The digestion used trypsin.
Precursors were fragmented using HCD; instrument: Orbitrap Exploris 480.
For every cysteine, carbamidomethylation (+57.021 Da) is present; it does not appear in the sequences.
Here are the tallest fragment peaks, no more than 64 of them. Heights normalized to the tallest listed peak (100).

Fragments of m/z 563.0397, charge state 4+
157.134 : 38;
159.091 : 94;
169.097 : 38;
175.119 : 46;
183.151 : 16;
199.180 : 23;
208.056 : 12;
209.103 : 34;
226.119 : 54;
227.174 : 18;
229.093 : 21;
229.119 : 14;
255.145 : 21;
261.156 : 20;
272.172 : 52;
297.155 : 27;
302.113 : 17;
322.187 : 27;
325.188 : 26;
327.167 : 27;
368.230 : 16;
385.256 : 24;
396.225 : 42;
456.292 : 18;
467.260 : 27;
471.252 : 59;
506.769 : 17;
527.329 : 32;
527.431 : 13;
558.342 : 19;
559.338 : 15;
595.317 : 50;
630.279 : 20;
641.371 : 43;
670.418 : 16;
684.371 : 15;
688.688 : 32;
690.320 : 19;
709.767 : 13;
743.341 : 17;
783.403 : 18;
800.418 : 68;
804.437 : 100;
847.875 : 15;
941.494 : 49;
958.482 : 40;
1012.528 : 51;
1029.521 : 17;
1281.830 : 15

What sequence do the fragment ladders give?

Given a precursor m/z of 563.0397 and a charge of 4+, the neutral mass equals 2248.130 Da.

y series, reading in from the C-terminus, initial value water plus a proton (19.018):
y1 175.119: +156.101 = R
y2 272.172: +97.053 = P
y3 385.256: +113.084 = L/I
y4 456.292: +71.036 = A
y5 527.329: +71.037 = A
y6 641.371: +114.042 = N
y7 804.437: +163.066 = Y
y8 941.494: +137.057 = H
y9 1012.528: +71.034 = A
Last y ion to MH+: 1236.61 = a gap that this step does not resolve

b-ion series, N-terminus onward, starting at 1.007 (a proton):
b2 169.097: +168.090 = a gap that fits A + P (order open)
b3 297.155: +128.058 = Q
b4 396.225: +99.070 = V
b5 467.260: +71.035 = A
b6 595.317: +128.057 = Q

The complement of y 1012.528 lies 642.30 from b 595.317: a gap that this step does not resolve

Partial sequence: [168.090 Da]QVAQ[642.30 Da]AHYNAALPR. Leu and Ile weigh the same, so both are written L.

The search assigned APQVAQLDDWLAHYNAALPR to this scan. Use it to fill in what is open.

Gap 168.090 -> AP (168.090)
Gap 642.30 -> LDDWL (642.301)
Its calculated mass is 2248.139 Da, and the precursor gives 2248.130.

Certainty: 99%
Peak assignments:
159.091 immonium W
169.097 b2
175.119 y1
209.103 int(AH)
226.119 int(PQ)
229.119 int(LD)
255.145 y2-NH3
272.172 y2
297.155 b3
302.113 int(DW)
322.187 int(LAH)
325.188 int(PQV)
368.230 y3-NH3
385.256 y3
396.225 b4
456.292 y4
467.260 b5
471.252 y8++
506.769 y9++
527.329 y5
595.317 b6
641.371 y6
804.437 y7
941.494 y8
1012.528 y9